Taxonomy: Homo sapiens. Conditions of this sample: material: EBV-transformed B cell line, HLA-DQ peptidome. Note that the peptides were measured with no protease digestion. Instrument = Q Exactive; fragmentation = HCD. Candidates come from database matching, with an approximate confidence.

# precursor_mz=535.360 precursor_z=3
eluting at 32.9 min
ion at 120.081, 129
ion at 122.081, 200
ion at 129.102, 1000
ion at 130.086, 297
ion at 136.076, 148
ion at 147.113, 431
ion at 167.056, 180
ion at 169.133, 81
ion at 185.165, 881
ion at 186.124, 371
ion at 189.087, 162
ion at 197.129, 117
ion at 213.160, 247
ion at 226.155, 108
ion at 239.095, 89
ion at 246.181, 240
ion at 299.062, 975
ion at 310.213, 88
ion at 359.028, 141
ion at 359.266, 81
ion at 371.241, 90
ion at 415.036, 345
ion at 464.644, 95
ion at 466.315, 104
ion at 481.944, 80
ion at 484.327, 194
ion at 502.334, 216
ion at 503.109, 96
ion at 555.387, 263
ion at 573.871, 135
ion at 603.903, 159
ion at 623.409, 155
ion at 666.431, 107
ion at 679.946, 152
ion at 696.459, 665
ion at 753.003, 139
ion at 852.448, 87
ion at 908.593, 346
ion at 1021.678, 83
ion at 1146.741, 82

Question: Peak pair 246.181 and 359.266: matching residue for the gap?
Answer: Delta = 113.085; match: leucine or isoleucine (L/I) (residue mass 113.084).

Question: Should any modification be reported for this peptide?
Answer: The answer is no.

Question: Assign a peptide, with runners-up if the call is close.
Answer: VLGKGKLPKQPVIVK (0.99)

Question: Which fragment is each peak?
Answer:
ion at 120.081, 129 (n/a)
ion at 122.081, 200 (n/a)
ion at 129.102, 1000 (y1-H2O)
ion at 130.086, 297 (y1-NH3)
ion at 136.076, 148 (n/a)
ion at 147.113, 431 (y1)
ion at 167.056, 180 (n/a)
ion at 169.133, 81 (internal PV-CO)
ion at 185.165, 881 (a2)
ion at 186.124, 371 (internal GK)
ion at 189.087, 162 (n/a)
ion at 197.129, 117 (internal PV)
ion at 213.160, 247 (b2)
ion at 226.155, 108 (internal PK)
ion at 239.095, 89 (n/a)
ion at 246.181, 240 (y2)
ion at 299.062, 975 (n/a)
ion at 310.213, 88 (internal PVI)
ion at 359.028, 141 (n/a)
ion at 359.266, 81 (y3)
ion at 371.241, 90 (internal GKGK)
ion at 415.036, 345 (n/a)
ion at 464.644, 95 (y13^3)
ion at 466.315, 104 (n/a)
ion at 481.944, 80 (n/a)
ion at 484.327, 194 (n/a)
ion at 502.334, 216 (y14^3)
ion at 503.109, 96 (n/a)
ion at 555.387, 263 (y5)
ion at 573.871, 135 (b11^2)
ion at 603.903, 159 (y11^2)
ion at 623.409, 155 (b12^2)
ion at 666.431, 107 (n/a)
ion at 679.946, 152 (b13^2)
ion at 696.459, 665 (y13^2)
ion at 753.003, 139 (y14^2)
ion at 852.448, 87 (n/a)
ion at 908.593, 346 (y8)
ion at 1021.678, 83 (y9)
ion at 1146.741, 82 (b11)